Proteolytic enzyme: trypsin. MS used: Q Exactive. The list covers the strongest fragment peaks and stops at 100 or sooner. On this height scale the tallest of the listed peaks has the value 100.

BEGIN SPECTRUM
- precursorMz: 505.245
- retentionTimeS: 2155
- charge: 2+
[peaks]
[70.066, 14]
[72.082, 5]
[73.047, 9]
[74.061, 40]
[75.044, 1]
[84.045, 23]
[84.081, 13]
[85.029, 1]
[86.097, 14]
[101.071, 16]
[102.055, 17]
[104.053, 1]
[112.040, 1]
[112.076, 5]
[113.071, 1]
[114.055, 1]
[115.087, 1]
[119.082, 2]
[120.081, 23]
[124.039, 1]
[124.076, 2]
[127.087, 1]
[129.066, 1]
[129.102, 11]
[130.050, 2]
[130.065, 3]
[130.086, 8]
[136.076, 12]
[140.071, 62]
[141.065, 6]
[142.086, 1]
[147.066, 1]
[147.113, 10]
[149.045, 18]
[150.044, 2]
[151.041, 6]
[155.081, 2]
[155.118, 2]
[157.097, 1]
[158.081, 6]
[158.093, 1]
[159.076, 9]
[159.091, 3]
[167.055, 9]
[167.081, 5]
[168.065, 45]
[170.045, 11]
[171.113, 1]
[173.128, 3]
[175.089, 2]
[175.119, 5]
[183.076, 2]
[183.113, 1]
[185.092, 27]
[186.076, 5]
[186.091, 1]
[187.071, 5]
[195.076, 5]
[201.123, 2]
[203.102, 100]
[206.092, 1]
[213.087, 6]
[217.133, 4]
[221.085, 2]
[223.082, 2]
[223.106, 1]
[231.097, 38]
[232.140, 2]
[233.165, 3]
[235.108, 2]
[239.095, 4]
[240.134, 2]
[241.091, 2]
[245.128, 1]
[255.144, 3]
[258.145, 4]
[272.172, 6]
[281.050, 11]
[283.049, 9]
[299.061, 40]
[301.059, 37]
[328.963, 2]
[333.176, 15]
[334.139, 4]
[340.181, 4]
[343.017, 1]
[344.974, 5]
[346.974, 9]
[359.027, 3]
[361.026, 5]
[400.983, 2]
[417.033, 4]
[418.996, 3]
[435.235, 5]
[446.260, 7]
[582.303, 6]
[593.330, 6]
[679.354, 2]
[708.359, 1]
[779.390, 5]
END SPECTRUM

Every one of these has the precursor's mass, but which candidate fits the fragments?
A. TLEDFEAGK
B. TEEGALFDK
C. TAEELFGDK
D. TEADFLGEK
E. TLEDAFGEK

D, i.e. TEADFLGEK. Totals of matched b and y ions: 1 for A, 4 for B, 2 for C, 7 for D and 2 for E.

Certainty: 99%
Fragment annotation: {"a2": 203.102, "a1": 74.061, "b2": 231.097, "immonium E-H2O": 84.045, "immonium F": 120.081, "immonium E": 102.055, "y3": 333.176, "immonium L/I": 86.097, "immonium K-NH3": 84.081, "y1-H2O": 129.102, "y1": 147.113, "y1-NH3": 130.086, "y4": 446.260, "y5": 593.330, "b2-H2O": 213.087, "y7": 779.390, "y2-H2O": 258.145, "internal ADF": 334.139, "y6": 708.359}